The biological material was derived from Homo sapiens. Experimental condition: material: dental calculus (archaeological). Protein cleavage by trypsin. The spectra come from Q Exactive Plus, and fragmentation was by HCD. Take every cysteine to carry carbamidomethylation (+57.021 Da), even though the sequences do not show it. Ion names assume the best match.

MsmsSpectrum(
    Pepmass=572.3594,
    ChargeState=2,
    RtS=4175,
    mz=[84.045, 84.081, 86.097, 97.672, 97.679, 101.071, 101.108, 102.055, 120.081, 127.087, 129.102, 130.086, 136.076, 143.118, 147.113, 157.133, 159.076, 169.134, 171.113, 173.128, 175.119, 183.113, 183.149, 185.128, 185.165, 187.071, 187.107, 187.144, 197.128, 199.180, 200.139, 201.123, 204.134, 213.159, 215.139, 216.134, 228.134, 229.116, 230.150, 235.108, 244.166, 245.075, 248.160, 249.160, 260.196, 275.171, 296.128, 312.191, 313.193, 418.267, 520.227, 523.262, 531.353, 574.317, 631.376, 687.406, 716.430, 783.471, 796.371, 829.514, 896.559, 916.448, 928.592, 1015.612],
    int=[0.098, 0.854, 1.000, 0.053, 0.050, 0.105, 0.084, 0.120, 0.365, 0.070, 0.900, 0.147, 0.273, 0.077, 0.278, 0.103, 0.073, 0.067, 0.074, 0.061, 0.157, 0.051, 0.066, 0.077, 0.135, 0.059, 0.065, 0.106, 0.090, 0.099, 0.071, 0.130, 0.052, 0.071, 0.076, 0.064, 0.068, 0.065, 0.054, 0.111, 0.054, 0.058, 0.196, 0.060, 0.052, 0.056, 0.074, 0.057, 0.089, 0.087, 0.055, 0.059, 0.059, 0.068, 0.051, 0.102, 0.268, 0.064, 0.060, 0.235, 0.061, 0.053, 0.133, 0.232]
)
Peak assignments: 147.113 y1 +K; 248.160 y2 +T; 418.267 y4 +GI; 531.353 y5 +L; 716.430 y7 +GQ; 829.514 y8 +L; 928.592 y9 +V; 1015.612 y10 +S; 216.134 b2 +KS; 783.471 b8; 896.559 b9 +I; 129.102 y1-H2O; 130.086 y1-NH3; 230.150 y2-H2O; 101.108 a1; 84.045 Q-NH3 immonium; 84.081 K-NH3 immonium; 86.097 L/I immonium; 101.071 Q immonium
Sequences that fit:
#1 KSVLGQLGITK - 0.99
Theoretical neutral mass: 1142.7023 Da; Error: +1.7 ppm; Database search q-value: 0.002; Protein match: Alpha-1-antitrypsin (SERPINA1, P01009); Residues: 324-334; Precursor neutral mass: 1142.704 Da